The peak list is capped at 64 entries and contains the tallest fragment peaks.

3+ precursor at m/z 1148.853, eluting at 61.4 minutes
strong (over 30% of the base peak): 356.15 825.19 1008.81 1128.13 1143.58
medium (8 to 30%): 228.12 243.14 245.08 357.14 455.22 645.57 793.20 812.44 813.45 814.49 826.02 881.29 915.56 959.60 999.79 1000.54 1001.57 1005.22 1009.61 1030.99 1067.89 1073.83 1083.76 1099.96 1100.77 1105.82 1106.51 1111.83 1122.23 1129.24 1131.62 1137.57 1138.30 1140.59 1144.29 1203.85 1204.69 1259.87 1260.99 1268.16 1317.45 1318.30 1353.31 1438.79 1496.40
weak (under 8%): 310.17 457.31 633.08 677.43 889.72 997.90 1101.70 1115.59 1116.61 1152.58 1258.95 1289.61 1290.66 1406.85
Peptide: [Carbamyl]-ANQVNGNAVQLKEEEEPM[Oxidation]DTSSVTHTEHYK (unlikely, 30%)
Marked peaks: y2 at 310.17 | y11^2+ at 645.57 | y5 at 677.43 | b8 at 812.44 | b8 M+1 at 813.45 | y14^2+ at 825.19 | y7 at 915.56 | b11 at 1152.58 | y20^2+ at 1203.85 | y11 at 1289.61 | y11 M+1 at 1290.66 | y22^2+ at 1317.45

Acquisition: Organism of origin: Homo sapiens. Protein cleavage by trypsin. Precursors were fragmented using HCD; instrument: Orbitrap Fusion Lumos. Fragment masses are of low resolution, good to about 0.5 m/z.